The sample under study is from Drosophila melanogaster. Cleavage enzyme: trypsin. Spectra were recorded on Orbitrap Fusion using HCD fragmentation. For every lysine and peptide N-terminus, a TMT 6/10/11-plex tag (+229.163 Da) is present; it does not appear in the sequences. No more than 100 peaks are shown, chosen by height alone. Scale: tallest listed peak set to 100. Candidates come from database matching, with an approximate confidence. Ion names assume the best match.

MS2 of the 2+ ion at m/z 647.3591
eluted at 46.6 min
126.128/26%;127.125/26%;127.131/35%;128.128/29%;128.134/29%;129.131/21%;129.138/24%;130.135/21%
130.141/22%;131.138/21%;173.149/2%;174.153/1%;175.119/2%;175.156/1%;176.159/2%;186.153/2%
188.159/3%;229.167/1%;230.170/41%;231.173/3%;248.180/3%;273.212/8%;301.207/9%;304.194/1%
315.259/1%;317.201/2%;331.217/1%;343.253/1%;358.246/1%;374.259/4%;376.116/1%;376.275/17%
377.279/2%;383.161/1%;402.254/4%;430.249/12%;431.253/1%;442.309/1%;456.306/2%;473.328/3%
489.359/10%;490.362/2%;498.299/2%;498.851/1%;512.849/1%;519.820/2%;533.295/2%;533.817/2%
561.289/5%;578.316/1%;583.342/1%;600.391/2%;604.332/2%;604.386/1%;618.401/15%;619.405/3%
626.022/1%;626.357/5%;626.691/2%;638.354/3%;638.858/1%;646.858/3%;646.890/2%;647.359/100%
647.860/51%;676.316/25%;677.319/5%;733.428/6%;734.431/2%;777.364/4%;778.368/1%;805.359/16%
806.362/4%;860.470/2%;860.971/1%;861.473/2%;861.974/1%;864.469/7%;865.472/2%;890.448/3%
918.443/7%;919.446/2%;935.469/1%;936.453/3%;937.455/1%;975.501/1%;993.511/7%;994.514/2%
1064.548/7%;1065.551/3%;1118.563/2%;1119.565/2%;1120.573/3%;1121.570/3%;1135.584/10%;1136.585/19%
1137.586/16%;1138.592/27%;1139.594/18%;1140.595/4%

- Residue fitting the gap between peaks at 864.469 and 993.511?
  It works out to 129.042, which fits glutamate (E) (residue mass 129.043).

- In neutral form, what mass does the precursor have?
  Computed: 1292.704 Da. Method: (m/z − 1.00728) × 2.

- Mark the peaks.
  376.275  y_1+ +K
489.359  y_2+ +L
618.401  y_3+ +E
733.428  y_4+ +D
864.469  y_5+ +M
993.511  y_6+ +E
301.207  b_1+ +A
430.249  b_2+ +E
561.289  b_3+ +M
676.316  b_4+ +D
805.359  b_5+ +E
918.443  b_6+ +L
600.391  y_3-H2O+
975.501  y_6-H2O+
273.212  a_1+
402.254  a_2+
533.295  a_3+
777.364  a_5+
890.448  a_6+
638.354  prec-H2O++
647.359  prec++
376.116  EMD internal
230.170  cleaved tag
126.128  reporter ion
127.125  reporter ion
127.131  reporter ion
128.128  reporter ion
128.134  reporter ion
129.131  reporter ion
129.138  reporter ion
130.135  reporter ion
130.141  reporter ion
131.138  reporter ion
231.173  cleaved tag isotope
377.279  y_1+ isotope
431.253  b_2+ isotope
490.362  y_2+ isotope
619.405  y_3+ isotope
638.858  prec-H2O++ isotope
647.860  prec++ isotope
677.319  b_4+ isotope
734.431  y_4+ isotope
778.368  a_5+ isotope
806.362  b_5+ isotope
865.472  y_5+ isotope
919.446  b_6+ isotope
994.514  y_6+ isotope

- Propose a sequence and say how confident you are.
  AEMDELK [0.99]

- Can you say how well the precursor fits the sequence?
  Theoretical m/z 647.3599; mass error -1.2 ppm.

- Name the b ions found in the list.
  b1, b2, b3, b4, b5 and b6.